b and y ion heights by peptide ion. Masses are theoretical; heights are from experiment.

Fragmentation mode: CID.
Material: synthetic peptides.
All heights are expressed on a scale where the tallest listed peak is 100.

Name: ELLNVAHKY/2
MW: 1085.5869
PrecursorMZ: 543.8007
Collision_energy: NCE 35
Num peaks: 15
182.081 100 y1
243.134 12 b2
310.176 50 y2
422.737 25 y7 2+
447.235 12 y3
453.264 96 b8 2+
470.261 4 b4
479.279 33 y8 2+
518.272 33 y4
569.329 4 b5
617.341 12 y5
731.383 25 y6
777.425 33 b7
844.468 21 y7
905.520 58 b8

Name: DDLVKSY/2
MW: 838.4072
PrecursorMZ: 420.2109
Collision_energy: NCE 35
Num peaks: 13
182.081 14 y1
231.061 39 b2
269.113 11 y2
305.184 6 y5 2+
329.674 3 b6 2+
344.145 54 b3
362.697 8 y6 2+
397.208 75 y3
443.214 36 b4
496.277 100 y4
571.309 3 b5
609.361 75 y5
658.341 12 b6

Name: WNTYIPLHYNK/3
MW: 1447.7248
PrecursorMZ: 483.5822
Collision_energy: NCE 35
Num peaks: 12
281.143 6 y4 2+
301.130 29 b2
386.211 65 y6 2+
402.177 6 b3
424.219 12 y3
442.753 41 y7 2+
524.285 35 y8 2+
561.278 12 y4
574.809 100 y9 2+
631.830 53 y10 2+
651.817 6 b10 2+
771.415 35 y6

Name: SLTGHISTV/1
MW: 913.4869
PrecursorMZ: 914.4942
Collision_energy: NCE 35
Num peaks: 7
496.251 40 b5
556.309 7 y5
609.336 100 b6
613.330 8 y6
696.367 37 b7
714.378 17 y7
797.415 33 b8

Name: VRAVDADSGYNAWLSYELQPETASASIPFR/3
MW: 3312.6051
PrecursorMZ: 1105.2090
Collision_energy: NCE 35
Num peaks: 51
419.240 24 y3
532.324 4 y4
541.309 2 b5
588.306 6 y11 2+
619.356 7 y5
690.393 5 y6
703.328 1 b13 2+
727.373 4 b7
759.870 2 b14 2+
777.425 12 y7
803.386 3 b15 2+
814.405 2 b8
848.462 6 y8
854.931 1 y15 2+
871.427 2 b9
884.918 2 b16 2+
898.447 2 y16 2+
949.510 18 y9
954.989 2 y17 2+
1005.981 19 b18 2+
1034.490 4 b10
1048.028 4 y18 2+
1070.011 81 b19 2+
1078.553 9 y10
1083.547 5 y19 2+
1140.568 1 y20 2+
1148.533 2 b11
1175.605 100 y11
1183.058 2 b21 2+
1219.570 5 b12
1222.100 2 y21 2+
1233.582 4 b22 2+
1250.611 2 y22 2+
1269.101 5 b23 2+
1294.127 1 y23 2+
1303.664 19 y12
1312.617 5 b24 2+
1348.135 5 b25 2+
1351.640 1 y24 2+
1387.159 2 y25 2+
1391.651 7 b26 2+
1405.650 5 b13
1416.748 5 y13
1448.193 21 b27 2+
1518.734 6 b14
1545.791 4 y14
1570.254 3 b29 2+
1605.766 2 b15
1708.854 1 y15
1768.829 2 b16
1795.886 2 y16

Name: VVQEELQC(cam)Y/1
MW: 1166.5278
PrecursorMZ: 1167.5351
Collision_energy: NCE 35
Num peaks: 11
342.112 3 y2
456.245 3 b4
470.170 10 y3
583.254 7 y4
585.288 20 b5
698.372 57 b6
712.297 6 y5
826.430 67 b7
841.340 8 y6
969.398 32 y7
986.461 100 b8

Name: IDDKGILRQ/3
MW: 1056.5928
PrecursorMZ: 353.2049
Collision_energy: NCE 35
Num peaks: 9
229.118 2 b2
303.178 2 y2
357.735 2 y6 2+
415.248 19 y7 2+
416.262 7 y3
456.269 3 b8 2+
472.762 100 y8 2+
529.262 1 b5
586.367 2 y5

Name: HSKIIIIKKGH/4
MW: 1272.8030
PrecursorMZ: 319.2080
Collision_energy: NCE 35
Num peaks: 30
156.077 9 y1
171.100 6 y3 2+
177.100 4 b3 2+
194.796 4 y5 3+
213.098 14 y2
225.098 29 b2
233.642 21 b4 2+
235.148 3 y4 2+
270.185 11 y7 3+
290.184 13 b5 2+
291.690 13 y5 2+
307.880 49 y8 3+
311.880 4 b8 3+
341.193 19 y3
346.726 14 b6 2+
348.232 53 y6 2+
353.193 24 b3
354.578 17 b9 3+
373.585 23 b10 3+
379.589 70 y10 3+
403.268 7 b7 2+
404.774 100 y7 2+
461.316 13 y8 2+
466.277 14 b4
467.316 7 b8 2+
469.288 16 y4
559.874 2 b10 2+
579.361 3 b5
582.372 14 y5
692.445 1 b6

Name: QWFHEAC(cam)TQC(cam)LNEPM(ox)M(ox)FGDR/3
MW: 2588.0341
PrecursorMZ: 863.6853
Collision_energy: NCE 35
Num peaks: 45
290.146 2 y2
347.167 15 y3
443.183 33 y7 2+
462.214 1 b3
480.195 1 b7 2+
494.236 15 y4
507.705 4 y8 2+
530.719 2 b8 2+
564.726 12 y9 2+
594.748 4 b9 2+
599.273 3 b4
621.268 16 y10 2+
641.271 11 y5
674.763 15 b10 2+
701.283 13 y11 2+
728.315 2 b5
731.306 27 b11 2+
765.313 5 y12 2+
788.307 32 y6
799.352 9 b6
815.837 7 y13 2+
852.848 93 b13 2+
885.359 100 y7
895.852 2 y14 2+
901.375 2 b14 2+
931.370 3 y15 2+
959.383 5 b7
974.892 6 b15 2+
995.892 8 y16 2+
1014.402 33 y8
1048.410 10 b16 2+
1060.431 4 b8
1064.421 3 y17 2+
1121.944 25 b17 2+
1128.445 34 y9
1137.955 6 y18 2+
1150.455 5 b18 2+
1188.489 6 b9
1207.969 7 b19 2+
1230.995 1 y19 2+
1241.529 10 y10
1348.520 4 b10
1401.560 4 y11
1461.604 6 b11
1704.689 6 b13

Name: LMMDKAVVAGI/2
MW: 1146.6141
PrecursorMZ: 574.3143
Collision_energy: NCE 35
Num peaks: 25
189.123 11 y2
245.132 27 b2
260.160 19 y3
345.669 2 b6 2+
359.229 30 y4
376.172 4 b3
395.204 3 b7 2+
444.738 7 b8 2+
452.252 9 y9 2+
458.297 10 y5
480.256 11 b9 2+
491.199 7 b4
508.767 100 b10 2+
517.772 25 y10 2+
529.334 12 y6
619.294 4 b5
657.429 2 y7
690.331 6 b6
772.456 17 y8
789.400 52 b7
888.468 56 b8
903.497 89 y9
959.505 37 b9
1016.527 18 b10
1034.537 3 y10

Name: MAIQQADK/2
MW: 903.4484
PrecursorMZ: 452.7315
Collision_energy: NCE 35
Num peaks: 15
147.113 8 y1
203.085 43 b2
262.140 11 y2
316.169 20 b3
333.177 10 y3
351.693 30 y6 2+
387.211 4 y7 2+
444.228 44 b4
461.235 13 y4
572.286 15 b5
589.294 56 y5
643.323 6 b6
702.378 100 y6
758.350 19 b7
773.415 42 y7

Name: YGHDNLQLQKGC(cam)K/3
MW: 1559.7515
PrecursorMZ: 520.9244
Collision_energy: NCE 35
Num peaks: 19
358.151 14 b3
364.165 24 y3
367.205 19 y6 2+
414.685 10 b7 2+
471.227 10 b8 2+
473.178 10 b4
492.260 24 y4
544.798 29 y9 2+
587.221 10 b5
602.311 100 y10 2+
620.318 29 y5
670.841 48 y11 2+
699.351 52 y12 2+
700.305 19 b6
707.830 14 b12 2+
733.403 38 y6
828.363 19 b7
941.448 10 b8
1069.506 5 b9